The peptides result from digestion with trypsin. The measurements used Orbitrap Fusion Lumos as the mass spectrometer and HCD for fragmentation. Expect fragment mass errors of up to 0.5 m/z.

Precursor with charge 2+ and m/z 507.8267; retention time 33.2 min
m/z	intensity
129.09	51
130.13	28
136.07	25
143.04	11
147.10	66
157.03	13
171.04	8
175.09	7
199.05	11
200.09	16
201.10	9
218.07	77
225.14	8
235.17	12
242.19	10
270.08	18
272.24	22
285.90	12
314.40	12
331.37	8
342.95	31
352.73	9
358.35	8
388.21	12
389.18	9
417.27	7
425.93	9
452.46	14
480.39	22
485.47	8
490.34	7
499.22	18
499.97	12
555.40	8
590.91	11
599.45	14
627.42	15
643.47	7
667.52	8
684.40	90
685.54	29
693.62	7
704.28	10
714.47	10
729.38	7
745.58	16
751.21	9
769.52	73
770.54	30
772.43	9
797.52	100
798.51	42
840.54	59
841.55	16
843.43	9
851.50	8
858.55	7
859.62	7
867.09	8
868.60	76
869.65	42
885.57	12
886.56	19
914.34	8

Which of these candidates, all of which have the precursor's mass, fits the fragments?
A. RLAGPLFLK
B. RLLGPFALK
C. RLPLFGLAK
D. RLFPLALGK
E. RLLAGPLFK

Best fit: C
b and y ions matched: 6 for A, 8 for B, 14 for C, 9 for D and 5 for E.

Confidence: 0.99
Peak annotations: 129.09 a1, 147.10 y1, 200.09 y2-H2O, 218.07 y2, 242.19 a2, 270.08 b2, 331.37 y3, 342.95 b6^2+, 388.21 y4, 480.39 b4, 599.45 a5, 627.42 b5, 684.40 b6, 685.54 b6 isotope, 745.58 y7, 797.52 b7, 798.51 b7 isotope, 851.50 b8-NH3, 858.55 y8, 868.60 b8, 869.65 b8 isotope